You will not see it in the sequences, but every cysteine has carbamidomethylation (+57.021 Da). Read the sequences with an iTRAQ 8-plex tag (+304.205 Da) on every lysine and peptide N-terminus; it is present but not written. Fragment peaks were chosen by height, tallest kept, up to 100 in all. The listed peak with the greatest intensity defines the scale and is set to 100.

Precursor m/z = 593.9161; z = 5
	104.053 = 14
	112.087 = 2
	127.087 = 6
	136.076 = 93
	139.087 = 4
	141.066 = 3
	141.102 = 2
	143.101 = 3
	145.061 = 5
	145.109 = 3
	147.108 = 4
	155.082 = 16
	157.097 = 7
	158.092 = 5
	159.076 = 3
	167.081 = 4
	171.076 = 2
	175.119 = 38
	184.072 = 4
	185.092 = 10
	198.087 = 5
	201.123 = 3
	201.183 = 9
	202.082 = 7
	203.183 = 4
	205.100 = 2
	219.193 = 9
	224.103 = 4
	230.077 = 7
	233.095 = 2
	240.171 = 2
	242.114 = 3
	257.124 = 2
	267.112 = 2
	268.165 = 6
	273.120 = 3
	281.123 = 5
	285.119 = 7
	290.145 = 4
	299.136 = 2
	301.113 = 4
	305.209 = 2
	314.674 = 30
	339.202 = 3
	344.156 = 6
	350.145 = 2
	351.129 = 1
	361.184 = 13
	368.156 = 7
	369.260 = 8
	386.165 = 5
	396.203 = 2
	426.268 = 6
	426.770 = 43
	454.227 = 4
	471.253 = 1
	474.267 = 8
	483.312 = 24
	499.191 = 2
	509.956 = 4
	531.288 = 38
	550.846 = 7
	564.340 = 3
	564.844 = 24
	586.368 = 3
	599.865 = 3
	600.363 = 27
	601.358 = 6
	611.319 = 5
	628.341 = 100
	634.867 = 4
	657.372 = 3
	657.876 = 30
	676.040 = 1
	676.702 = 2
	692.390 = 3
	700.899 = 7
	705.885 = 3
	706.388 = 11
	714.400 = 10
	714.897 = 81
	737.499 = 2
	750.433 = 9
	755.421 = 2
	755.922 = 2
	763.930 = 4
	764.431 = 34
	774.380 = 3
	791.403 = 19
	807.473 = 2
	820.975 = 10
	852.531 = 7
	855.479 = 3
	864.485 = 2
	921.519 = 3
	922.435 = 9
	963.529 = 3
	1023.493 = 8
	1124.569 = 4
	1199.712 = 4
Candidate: KDLYAN[+0.9840]NVLSGGTTMYPGIADR
How sure: 85%
Could also be: KDLYANN[+0.9840]VLSGGTTMYPGIADR (confidence 10%)
The site of the modification is ambiguous.
Share of listed intensity explained: 81%; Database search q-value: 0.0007; Neutral mass: 2964.544 Da
Peak labels (top candidate): 104.053: immonium M; 112.087: immonium R-NH3; 127.087: internal-PG-CO; 136.076: immonium Y; 141.066: internal-GT-H2O; 145.061: internal-SG; 155.082: internal-PG; 158.092: y1-NH3; 159.076: internal-GT; 175.119: y1; 184.072: internal-SGG-H2O; 201.123: internal-LS; 202.082: internal-SGG; 205.100: internal-TM-CO; 230.077: internal-N[+0.9840]N; 233.095: internal-TM; 268.165: internal-PGI; 273.120: y2-NH3; 290.145: y2; 301.113: internal-AN[+0.9840]N; 305.209: cleaved tag; 314.674: y6^2; 339.202: internal-PGIA; 344.156: y3-NH3; 361.184: y3; 369.260: b1^2; 396.203: y7^2; 426.770: b2^2; 454.227: internal-PGIAD; 474.267: y4; 483.312: b3^2; 531.288: y5; 564.844: b4^2; 600.363: b5^2; 611.319: y6-NH3; 628.341: y6; 657.876: b6^2; 705.885: b7-H2O^2; 706.388: b7-NH3^2; 714.897: b7^2; 737.499: b1; 755.421: b8-H2O^2; 755.922: b8-NH3^2; 764.431: b8^2; 774.380: y7-NH3; 791.403: y7; 820.975: b9^2; 852.531: b2; 855.479: b10-H2O^2; 864.485: b10^2; 921.519: b12^2; 922.435: y8; 963.529: b13-NH3^2; 1023.493: y9; 1199.712: b5

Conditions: Digest: trypsin. Measurements were performed with Q Exactive as the instrument.